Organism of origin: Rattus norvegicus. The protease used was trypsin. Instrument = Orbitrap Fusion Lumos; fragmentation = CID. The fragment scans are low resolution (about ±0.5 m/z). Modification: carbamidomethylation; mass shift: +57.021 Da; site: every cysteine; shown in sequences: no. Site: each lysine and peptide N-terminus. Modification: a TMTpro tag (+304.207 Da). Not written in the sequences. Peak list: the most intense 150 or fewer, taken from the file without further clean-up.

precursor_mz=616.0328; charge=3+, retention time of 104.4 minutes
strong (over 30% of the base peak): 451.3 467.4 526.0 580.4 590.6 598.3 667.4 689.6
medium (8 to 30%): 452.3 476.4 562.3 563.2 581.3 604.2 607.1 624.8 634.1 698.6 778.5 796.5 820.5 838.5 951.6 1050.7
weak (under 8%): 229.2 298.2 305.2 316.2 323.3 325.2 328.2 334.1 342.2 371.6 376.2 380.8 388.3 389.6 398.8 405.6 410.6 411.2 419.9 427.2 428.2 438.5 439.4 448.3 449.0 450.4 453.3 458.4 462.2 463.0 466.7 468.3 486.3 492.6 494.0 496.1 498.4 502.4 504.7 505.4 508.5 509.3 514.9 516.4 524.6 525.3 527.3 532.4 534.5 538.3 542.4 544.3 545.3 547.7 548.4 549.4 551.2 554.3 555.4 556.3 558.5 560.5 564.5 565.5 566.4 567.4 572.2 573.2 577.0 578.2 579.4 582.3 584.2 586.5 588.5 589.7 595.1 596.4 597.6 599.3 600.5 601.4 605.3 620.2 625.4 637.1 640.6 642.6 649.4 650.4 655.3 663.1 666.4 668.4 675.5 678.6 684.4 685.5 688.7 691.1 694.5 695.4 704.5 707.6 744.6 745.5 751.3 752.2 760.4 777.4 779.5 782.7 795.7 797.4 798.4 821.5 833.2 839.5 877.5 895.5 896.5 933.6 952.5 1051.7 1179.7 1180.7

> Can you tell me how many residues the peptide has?
Length: 11 residues.

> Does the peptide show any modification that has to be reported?
No, there is none to report.

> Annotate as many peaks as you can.
451.3 → y1+
580.4 → y2+
667.4 → y3+
796.5 → y4+
895.5 → y5+
448.3 → y5++
694.5 → b3+
838.5 → b5+
951.6 → b6+
476.4 → b6++
1050.7 → b7+
526.0 → b7++
1179.7 → b8+
590.6 → b8++
634.1 → b9++
698.6 → b10++
562.3 → y2-H2O+
649.4 → y3-H2O+
778.5 → y4-H2O+
820.5 → b5-H2O+
467.4 → b6-H2O++
563.2 → y2-NH3+ or b2-H2O+
689.6 → b10-H2O++ or y10++
452.3 → y1+ isotope
650.4 → y3-H2O+ isotope
668.4 → y3+ isotope
695.4 → b3+ isotope
797.4 → y4+ isotope
821.5 → b5-H2O+ isotope
839.5 → b5+ isotope
896.5 → y5+ isotope
952.5 → b6+ isotope
1051.7 → b7+ isotope
1180.7 → b8+ isotope

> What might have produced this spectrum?
YILGSIVESEK
Est. probability: 0.99

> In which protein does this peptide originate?
Rho guanine nucleotide exchange factor 10 (Arhgef10, A6IWD5), residues 431 to 441; number of other genes with the same peptide: 1.